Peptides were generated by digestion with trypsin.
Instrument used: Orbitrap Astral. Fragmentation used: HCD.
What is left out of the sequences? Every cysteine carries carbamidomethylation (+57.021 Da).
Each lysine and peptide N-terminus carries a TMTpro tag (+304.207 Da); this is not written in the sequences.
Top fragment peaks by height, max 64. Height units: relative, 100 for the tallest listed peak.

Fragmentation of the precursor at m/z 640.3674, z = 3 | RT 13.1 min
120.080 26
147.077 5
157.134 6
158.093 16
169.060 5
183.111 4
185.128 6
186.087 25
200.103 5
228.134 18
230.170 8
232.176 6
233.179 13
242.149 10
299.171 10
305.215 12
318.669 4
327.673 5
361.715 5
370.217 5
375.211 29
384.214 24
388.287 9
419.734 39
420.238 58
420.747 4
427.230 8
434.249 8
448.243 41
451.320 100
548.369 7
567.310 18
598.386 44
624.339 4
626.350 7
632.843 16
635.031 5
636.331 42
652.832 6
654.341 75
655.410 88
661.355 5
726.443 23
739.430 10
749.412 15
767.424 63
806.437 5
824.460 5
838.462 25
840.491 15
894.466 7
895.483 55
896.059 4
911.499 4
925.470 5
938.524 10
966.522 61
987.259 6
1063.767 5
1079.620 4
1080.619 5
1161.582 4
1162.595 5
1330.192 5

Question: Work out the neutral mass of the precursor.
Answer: The expression (m/z − 1.00728) × 3 evaluates to 1918.080 Da.

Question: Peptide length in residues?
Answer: 13 residues long.

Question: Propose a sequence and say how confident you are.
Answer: DFSLAGALNAGFK
Reliability: 0.99

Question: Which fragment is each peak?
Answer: 451.320 y1 | 655.410 y3 | 654.341 b3 | 767.424 b4 | 966.522 b7 | 420.238 b1 | 895.483 b6 | 598.386 y2 | 636.331 b3-H2O | 120.080 immonium F | 186.087 NA internal | 838.462 b5 | 726.443 y4 | 567.310 b2 | 228.134 LN internal | 158.093 NA-CO internal | 840.491 y5 | 749.412 b4-H2O | 305.215 cleaved tag | 242.149 LAG internal | 938.524 a7 | 299.171 ALN internal | 739.430 a4 | 626.350 a3 | 185.128 LA internal | 157.134 LA-CO internal | 200.103 AGA internal | 420.747 y5^2

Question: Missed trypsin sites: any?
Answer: No missed cleavages.

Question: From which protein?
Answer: Glial fibrillary acidic protein (GFAP, P14136), residues 51 to 63.